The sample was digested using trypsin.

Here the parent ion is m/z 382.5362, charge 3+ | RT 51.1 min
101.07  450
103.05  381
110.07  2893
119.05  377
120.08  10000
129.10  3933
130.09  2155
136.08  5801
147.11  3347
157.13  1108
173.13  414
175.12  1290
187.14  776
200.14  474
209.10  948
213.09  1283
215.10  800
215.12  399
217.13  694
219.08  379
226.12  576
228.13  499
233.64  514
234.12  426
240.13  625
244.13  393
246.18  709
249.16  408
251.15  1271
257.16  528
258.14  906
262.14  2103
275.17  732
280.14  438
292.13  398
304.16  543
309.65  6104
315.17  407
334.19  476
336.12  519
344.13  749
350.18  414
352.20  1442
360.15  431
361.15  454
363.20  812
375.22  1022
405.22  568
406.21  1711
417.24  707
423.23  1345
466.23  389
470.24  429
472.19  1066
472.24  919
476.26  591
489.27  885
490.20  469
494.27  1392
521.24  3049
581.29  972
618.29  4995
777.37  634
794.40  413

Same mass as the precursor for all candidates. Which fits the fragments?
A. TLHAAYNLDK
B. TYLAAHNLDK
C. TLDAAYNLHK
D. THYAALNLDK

A: TLHAAYNLDK.

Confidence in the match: confident
Assignments:
110.07 → H immonium
129.10 → y(1)-H2O
130.09 → y(1)-NH3
136.08 → Y immonium
147.11 → y(1)
187.14 → a(2)
244.13 → y(2)-H2O
262.14 → y(2)
280.14 → int HAA
334.19 → b(3)-H2O
352.20 → b(3)
375.22 → y(3)
405.22 → b(4)-H2O
423.23 → b(4)
466.23 → y(8)++
472.24 → y(4)-NH3
476.26 → b(5)-H2O
489.27 → y(4)
494.27 → b(5)
777.37 → y(7)-NH3
794.40 → y(7)